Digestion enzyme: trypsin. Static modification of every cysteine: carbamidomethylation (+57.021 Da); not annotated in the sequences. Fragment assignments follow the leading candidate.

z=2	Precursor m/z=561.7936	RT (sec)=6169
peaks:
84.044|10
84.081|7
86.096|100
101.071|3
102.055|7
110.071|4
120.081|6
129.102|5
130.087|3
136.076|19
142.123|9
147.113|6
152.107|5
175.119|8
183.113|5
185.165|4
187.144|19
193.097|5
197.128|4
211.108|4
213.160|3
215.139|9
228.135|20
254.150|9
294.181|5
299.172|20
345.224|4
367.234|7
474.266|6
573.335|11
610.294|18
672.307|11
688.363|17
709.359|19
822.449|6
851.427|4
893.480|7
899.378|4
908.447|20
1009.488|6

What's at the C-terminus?
Arginine, written R.

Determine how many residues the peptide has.
It contains 10 residues.

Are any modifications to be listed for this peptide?
No modifications to list.

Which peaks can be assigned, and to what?
y1	175.119
y3	345.224
y4	474.266
y5	573.335
y6	688.363
y7	851.427
y8	908.447
y9	1009.488
b2	215.139
b2-H2O	197.128
b3-H2O	254.150
a2	187.144
imm(E-H2O)	84.044
imm(L/I)	86.096
imm(E)	102.055
imm(Y)	136.076

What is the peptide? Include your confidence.
1. LTGYDVEVAR - 0.99
Likely also present: LNALVGYSQR, charge 2, m/z 560.81; its peaks: b2 228.135, b3 299.172, y5 610.294, y6 709.359, y7 822.449, y8 893.480